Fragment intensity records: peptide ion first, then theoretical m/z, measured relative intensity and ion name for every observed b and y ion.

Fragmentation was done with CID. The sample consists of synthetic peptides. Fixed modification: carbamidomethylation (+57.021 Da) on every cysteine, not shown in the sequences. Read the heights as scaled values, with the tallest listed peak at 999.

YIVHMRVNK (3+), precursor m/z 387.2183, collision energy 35
131.0815 1 y2^2+
147.1128 6 y1
257.1446 1 b4^2+
258.6663 2 y4^2+
261.1557 3 y2
277.1547 77 b2
324.1865 18 y5^2+
360.2242 5 y3
376.2231 23 b3
392.7160 25 y6^2+
400.7154 2 b6^2+
442.2502 999 y7^2+
450.2496 4 b7^2+
498.7922 104 y8^2+
507.2711 38 b8^2+
513.2820 5 b4
516.3253 43 y4
644.3225 1 b5
647.3657 20 y5
784.4247 2 y6
800.4236 1 b6
883.4930 1 y7
899.4920 1 b7

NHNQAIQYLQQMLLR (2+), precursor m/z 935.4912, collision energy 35
288.2030 37 y2
366.1520 53 b3
401.2871 101 y3
403.6988 8 b7^2+
451.2680 12 y7^2+
485.2305 9 b8^2+
494.2106 109 b4
532.3276 185 y4
565.2477 200 b5
596.8290 4 y9^2+
653.3710 10 y10^2+
660.3862 268 y5
669.8311 16 b11^2+
678.3318 365 b6
735.3513 24 b12^2+
788.4447 459 y6
791.8934 34 b13^2+
806.3904 234 b7
809.9403 33 y13^2+
848.4354 40 b14^2+
878.4698 412 y14^2+
901.5288 401 y7
969.4537 193 b8
1064.5922 559 y8
1082.5377 242 b9
1192.6506 999 y9
1210.5963 137 b10
1305.7347 429 y10
1338.6549 105 b11
1376.7719 336 y11
1469.6954 94 b12
1504.8304 267 y12
1582.7794 77 b13
1618.8734 372 y13
1695.8635 121 b14

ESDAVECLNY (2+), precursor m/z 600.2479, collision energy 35
182.0812 241 y1
217.0819 68 b2
296.1241 142 y2
332.1089 48 b3
403.1460 69 b4
409.2082 108 y3
502.2144 999 b5
569.2388 939 y4
631.2570 445 b6
698.2814 804 y5
791.2876 97 b7
797.3498 54 y6
868.3869 23 y7
904.3717 982 b8
983.4139 107 y8
1018.4146 561 b9
1070.4459 170 y9

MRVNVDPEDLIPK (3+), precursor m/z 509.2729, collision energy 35
147.1128 10 y1
244.1656 105 y2
251.1337 9 b4^2+
288.1489 15 b2
293.1840 8 y5^2+
300.6679 29 b5^2+
357.2496 37 y3
357.7053 37 y6^2+
358.1814 905 b6^2+
387.2173 9 b3
406.2316 999 y7^2+
463.7451 156 y8^2+
470.3337 16 y4
471.2291 75 b8^2+
501.2602 108 b4
513.2793 2 y9^2+
528.7426 26 b9^2+
570.3008 7 y10^2+
585.2846 109 b10^2+
585.3607 109 y5
600.3286 106 b5
619.8350 16 y11^2+
641.8267 178 b11^2+
690.3530 15 b12^2+
697.8856 19 y12^2+
714.4033 28 y6
715.3556 453 b6
811.4560 635 y7
812.4083 114 b7
926.4829 18 y8
1056.4779 1 b9
1169.5619 9 b10

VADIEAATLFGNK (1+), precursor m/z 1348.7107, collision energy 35
399.2238 6 b4
465.2456 271 y4
528.2664 70 b5
578.3297 333 y5
599.3035 63 b6
670.3406 98 b7
679.3774 492 y6
750.4145 326 y7
771.3883 122 b8
821.4516 547 y8
884.4724 177 b9
950.4942 169 y9
1031.5408 184 b10
1063.5782 999 y10
1088.5623 81 b11
1178.6052 287 y11
1202.6052 64 b12
1249.6423 36 y12

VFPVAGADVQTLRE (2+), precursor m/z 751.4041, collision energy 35
304.1616 2 y2
430.7273 1 y7^2+
494.7565 1 y9^2+
628.3357 939 y12^2+
642.3610 188 b7
646.3519 277 y5
677.8775 388 b13^2+
701.8699 102 y13^2+
745.4203 11 y6
757.3879 69 b8
856.4564 171 b9
860.4472 390 y7
931.4843 235 y8
984.5149 178 b10
988.5058 999 y9
1059.5430 755 y10
1085.5626 62 b11
1158.6113 90 y11
1198.6466 225 b12
1255.6641 400 y12
1354.7478 3 b13
1402.7325 1 y13

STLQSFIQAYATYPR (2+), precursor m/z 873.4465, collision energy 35
272.1717 272 y2
302.1711 8 b3
421.2138 2 y7^2+
430.2296 75 b4
435.2350 731 y3
485.2431 3 y8^2+
517.2617 44 b5
536.2827 544 y4
607.3198 999 y5
615.3193 1 y10^2+
664.3301 147 b6
722.8646 157 y12^2+
770.3832 672 y6
777.4141 215 b7
779.4066 211 y13^2+
841.4203 594 y7
905.4727 136 b8
969.4789 825 y8
976.5098 351 b9
1082.5629 677 y9
1139.5731 524 b10
1210.6102 236 b11
1229.6313 204 y10
1311.6580 505 b12
1316.6633 341 y11
1444.7219 32 y12
1474.7213 251 b13
1557.8060 1 y13
1571.7740 8 b14

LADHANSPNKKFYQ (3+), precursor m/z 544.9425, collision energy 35
185.1284 54 b2
219.1108 1 b4^2+
293.1552 27 y4^2+
300.1554 35 b3
310.1397 42 y2
311.6508 33 b6^2+
355.1668 12 b7^2+
357.2027 12 y5^2+
403.6932 6 b8^2+
414.2242 10 y6^2+
437.2143 55 b4
457.2082 18 y3
460.7147 10 b9^2+
462.7505 132 y7^2+
506.2665 57 y8^2+
508.2514 10 b5
563.2880 69 y9^2+
585.3031 51 y4
588.8096 32 b11^2+
598.8066 206 y10^2+
622.2944 72 b6
662.3439 67 b12^2+
667.3360 301 y11^2+
709.3264 246 b7
713.3981 38 y5
724.8495 999 y12^2+
743.8755 465 b13^2+
760.3680 363 y13^2+
806.3792 4 b8
827.4410 19 y6
920.4221 17 b9
924.4938 18 y7
1011.5258 7 y8
1048.5171 15 b10
1125.5687 9 y9
1176.6119 2 b11
1196.6058 6 y10

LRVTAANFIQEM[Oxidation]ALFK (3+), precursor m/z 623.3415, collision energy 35
185.1341 3 b3^2+
204.1363 10 y3^2+
235.6579 3 b4^2+
239.6548 7 y4^2+
270.1924 52 b2
271.1765 5 b5^2+
294.1812 394 y2
313.1725 32 y5^2+
363.7165 48 b7^2+
369.2609 11 b3
407.2653 125 y3
437.2507 499 b8^2+
441.7231 186 y7^2+
470.3085 18 b4
478.3024 97 y4
493.7927 628 b9^2+
498.2652 256 y8^2+
541.3456 60 b5
557.8220 293 b10^2+
571.7994 178 y9^2+
612.3828 196 b6
664.3394 63 y11^2+
695.8610 160 b12^2+
726.4257 212 b7
731.3796 236 b13^2+
750.3818 21 y13^2+
754.3804 337 y6
787.9216 830 b14^2+
861.4558 806 b15^2+
873.4941 500 b8
877.9666 20 y15^2+
882.4390 999 y7
986.5782 145 b9
995.5230 165 y8
1114.6367 10 b10
1142.5914 13 y9
1243.6793 2 b11
1256.6344 4 y10

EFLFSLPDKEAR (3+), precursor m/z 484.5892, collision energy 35
175.1190 1 y1
246.1561 6 y2
252.1505 2 y4^2+
277.1183 8 b2
309.6639 2 y5^2+
358.1903 86 y6^2+
375.1987 2 y3
390.2024 5 b3
414.7323 186 y7^2+
458.2484 999 y8^2+
503.2936 2 y4
531.7825 535 y9^2+
537.2708 1 b4
539.2844 1 b9^2+
588.3246 70 y10^2+
603.8057 5 b10^2+
618.3206 1 y5
715.3734 1 y6
949.4666 1 b8
1077.5615 1 b9

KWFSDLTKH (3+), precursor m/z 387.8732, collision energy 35
156.0768 536 y1
158.0944 5 b2^2+
193.1133 40 y3^2+
249.6554 965 y4^2+
275.1446 38 b4^2+
284.1717 62 y2
307.1689 75 y5^2+
315.1815 27 b2
350.6848 108 y6^2+
385.2194 25 y3
424.2191 454 y7^2+
439.7240 20 b7^2+
462.2500 93 b3
498.3035 129 y4
517.2587 999 y8^2+
549.2820 54 b4
613.3304 45 y5
664.3090 431 b5
700.3624 152 y6
777.3930 27 b6
847.4308 24 y7
878.4407 68 b7